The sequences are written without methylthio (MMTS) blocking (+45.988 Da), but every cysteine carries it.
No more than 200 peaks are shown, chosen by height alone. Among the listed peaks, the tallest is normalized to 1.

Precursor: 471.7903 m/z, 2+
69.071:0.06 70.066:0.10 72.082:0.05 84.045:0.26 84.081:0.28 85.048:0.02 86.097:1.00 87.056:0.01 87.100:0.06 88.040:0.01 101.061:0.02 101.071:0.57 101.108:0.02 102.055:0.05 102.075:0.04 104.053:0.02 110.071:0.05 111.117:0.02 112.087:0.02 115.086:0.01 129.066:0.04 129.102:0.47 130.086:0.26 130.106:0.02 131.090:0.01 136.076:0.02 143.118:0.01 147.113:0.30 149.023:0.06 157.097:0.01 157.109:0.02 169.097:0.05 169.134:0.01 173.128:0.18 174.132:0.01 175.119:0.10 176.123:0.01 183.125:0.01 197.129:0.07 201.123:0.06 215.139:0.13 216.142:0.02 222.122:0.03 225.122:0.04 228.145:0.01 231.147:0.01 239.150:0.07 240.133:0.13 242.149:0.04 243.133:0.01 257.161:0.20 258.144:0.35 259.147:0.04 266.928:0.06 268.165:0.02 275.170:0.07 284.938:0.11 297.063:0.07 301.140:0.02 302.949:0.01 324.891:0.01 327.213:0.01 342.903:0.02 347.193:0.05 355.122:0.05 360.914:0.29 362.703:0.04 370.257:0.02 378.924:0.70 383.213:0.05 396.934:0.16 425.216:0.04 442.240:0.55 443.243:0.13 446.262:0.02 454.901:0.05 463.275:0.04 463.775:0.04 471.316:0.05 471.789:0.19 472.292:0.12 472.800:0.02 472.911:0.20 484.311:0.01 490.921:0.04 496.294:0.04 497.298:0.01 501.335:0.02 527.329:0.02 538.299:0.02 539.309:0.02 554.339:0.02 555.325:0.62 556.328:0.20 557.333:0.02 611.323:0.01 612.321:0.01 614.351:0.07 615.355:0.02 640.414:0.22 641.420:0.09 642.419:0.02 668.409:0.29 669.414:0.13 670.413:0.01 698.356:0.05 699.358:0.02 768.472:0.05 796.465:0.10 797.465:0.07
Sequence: RAVDLIQK (confidence 99%)
Modified residues: none
Calculated mass: 941.5658 Da
Mass error: +0.2 ppm
Backbone bonds with an ion: 6 of 7
Protein: Flap endonuclease 1 (FEN1, P39748)
Protein's organism: Homo sapiens
Neutral mass: 941.566 Da
Annotated peaks: imm L/I = 86.097, b5 = 555.325, imm Q = 101.071, b4 = 442.240, y1-H2O = 129.102, y2-NH3 = 258.144, y1 = 147.113, b6 = 668.409, imm K-NH3 = 84.081, y1-NH3 = 130.086, imm Q-NH3 = 84.045, a6 = 640.414, b5 M+1 = 556.328, y2-H2O = 257.161, prec++ = 471.789, b4 M+1 = 443.243, b6 M+1 = 669.414, prec++ M+1 = 472.292, b7 = 796.465, a6 M+1 = 641.420, b7 M+1 = 797.465, y2 = 275.170, imm L/I M+1 = 87.100, a7 = 768.472, imm V = 72.082, y2-NH3 M+1 = 259.147, prec-NH3++ = 463.275, prec-NH3++ M+1 = 463.775, b4-NH3 = 425.216, IQ internal = 242.149, imm Q M+1 = 102.075, imm R-NH3 = 112.087, y4 = 501.335, b5-NH3 = 538.299, a6 M+2 = 642.419, b5 M+2 = 557.333, y1-H2O M+1 = 130.106, imm K = 101.108, a5 = 527.329, imm Q-NH3 M+1 = 85.048, y1-NH3 M+1 = 131.090, y4-NH3 = 484.311, b6 M+2 = 670.413, b3 = 327.213, b2 = 228.145, imm D = 88.040

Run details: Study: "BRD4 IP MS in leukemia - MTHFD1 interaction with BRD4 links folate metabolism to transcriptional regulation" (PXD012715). Organism of origin: Homo sapiens. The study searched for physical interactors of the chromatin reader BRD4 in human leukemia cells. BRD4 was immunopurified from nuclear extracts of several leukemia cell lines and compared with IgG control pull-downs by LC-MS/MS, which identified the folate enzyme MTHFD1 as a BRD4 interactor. Recorded for this sample: material: nuclear extract of leukemia cells; extract: BRD4 immunopurification, on-bead digest. Digestion enzyme: trypsin. Fragmentation: HCD; instrument: Q Exactive.